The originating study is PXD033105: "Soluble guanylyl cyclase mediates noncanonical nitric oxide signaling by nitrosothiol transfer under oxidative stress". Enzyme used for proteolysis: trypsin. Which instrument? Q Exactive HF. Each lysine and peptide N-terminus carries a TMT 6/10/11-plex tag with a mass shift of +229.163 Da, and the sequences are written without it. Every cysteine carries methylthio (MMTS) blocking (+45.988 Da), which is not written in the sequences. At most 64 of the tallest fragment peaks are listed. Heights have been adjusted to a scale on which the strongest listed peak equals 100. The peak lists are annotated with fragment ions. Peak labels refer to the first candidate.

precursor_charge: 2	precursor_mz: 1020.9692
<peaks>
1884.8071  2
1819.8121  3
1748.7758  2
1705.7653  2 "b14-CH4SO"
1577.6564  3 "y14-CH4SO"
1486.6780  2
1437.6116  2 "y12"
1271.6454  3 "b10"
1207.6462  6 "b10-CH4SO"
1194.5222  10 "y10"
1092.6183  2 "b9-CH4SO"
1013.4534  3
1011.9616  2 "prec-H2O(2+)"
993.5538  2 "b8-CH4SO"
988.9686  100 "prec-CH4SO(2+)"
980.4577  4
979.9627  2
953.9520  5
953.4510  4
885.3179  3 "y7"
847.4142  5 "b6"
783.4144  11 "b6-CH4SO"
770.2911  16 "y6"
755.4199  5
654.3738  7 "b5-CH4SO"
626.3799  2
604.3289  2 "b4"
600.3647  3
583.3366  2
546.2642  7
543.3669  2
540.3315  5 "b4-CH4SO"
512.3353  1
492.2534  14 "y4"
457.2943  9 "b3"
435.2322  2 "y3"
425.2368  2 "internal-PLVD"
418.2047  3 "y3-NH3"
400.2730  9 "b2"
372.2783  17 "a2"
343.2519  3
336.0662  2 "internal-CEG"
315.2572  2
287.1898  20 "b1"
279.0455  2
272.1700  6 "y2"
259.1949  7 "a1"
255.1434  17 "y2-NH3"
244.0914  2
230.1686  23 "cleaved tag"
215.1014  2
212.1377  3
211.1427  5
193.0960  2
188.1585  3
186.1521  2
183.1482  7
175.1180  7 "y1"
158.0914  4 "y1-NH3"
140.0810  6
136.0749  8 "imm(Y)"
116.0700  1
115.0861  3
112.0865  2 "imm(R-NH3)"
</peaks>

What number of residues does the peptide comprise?
16 residues long.

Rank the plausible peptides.
GIGM[Oxidation]NEPLVDCEGYPR
ID confidence: high
Other possibilities: -

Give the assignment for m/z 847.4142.
At m/z 847.4142 the ion is b6, which denotes the first 6 residues (GIGMNE), charge 1+.

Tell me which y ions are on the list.
y1, y2, y3, y4, y6, y7, y10 and y12.